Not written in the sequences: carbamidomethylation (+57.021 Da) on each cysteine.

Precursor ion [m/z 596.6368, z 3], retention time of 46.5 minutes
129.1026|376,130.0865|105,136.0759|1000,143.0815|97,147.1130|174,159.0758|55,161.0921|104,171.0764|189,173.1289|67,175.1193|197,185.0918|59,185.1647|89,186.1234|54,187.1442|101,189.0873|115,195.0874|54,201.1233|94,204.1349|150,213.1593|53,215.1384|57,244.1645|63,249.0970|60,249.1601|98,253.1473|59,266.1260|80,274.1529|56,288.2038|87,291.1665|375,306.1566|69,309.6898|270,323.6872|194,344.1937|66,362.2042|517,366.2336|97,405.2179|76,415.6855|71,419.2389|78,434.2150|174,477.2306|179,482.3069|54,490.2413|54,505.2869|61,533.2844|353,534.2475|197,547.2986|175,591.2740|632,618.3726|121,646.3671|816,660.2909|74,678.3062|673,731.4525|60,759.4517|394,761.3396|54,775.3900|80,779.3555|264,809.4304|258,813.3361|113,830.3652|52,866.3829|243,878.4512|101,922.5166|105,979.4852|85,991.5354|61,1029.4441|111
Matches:
1. IPAHQVLYSTSGGN[Deamidated]ASGK (very strong, 99%)
Formula: C77H122N22O27 | Calculated monoisotopic mass: 1786.8850 Da | Precursor error: +2.0 ppm | Matched intensity: 78% | Bond coverage: 14 of 17 | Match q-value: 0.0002 | Source protein: Myoferlin (Myof, Q69ZN7) | Location: 778-795 | Organism: Mus musculus | Neutral mass: 1786.889 Da
Interpreted peaks:
ion	m/z
imm Y	136.0759
b6	646.3671
y8	678.3062
y7	591.2740
y4	362.2042
b7	759.4517
y1-18	129.1026
y3	291.1665
internal PAHQV	533.2844
y9	779.3555
y10	866.3829
y6	534.2475
b6^2	323.6872
internal ST-18	171.0764
y5	477.2306
b5	547.2986
y1	147.1130
internal PAHQ	434.2150
y2	204.1349
a6	618.3726
internal ST	189.0873
y11	1029.4441
b8	922.5166
y1-17	130.0865
internal ST-28	161.0921
internal VL-28	185.1647
internal HQ	266.1260
b4	419.2389
y8-18	660.2909
internal PAH	306.1566
y4-18	344.1937
b9-18	991.5354
a7	731.4525
b5^2	274.1529
internal AS	159.0758
y2-18	186.1234
y9-18	761.3396
internal VL	213.1593

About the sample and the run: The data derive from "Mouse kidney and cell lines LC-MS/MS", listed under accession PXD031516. The sample was taken from Mus musculus. The proteins were cleaved with trypsin. The spectra were recorded with HCD fragmentation.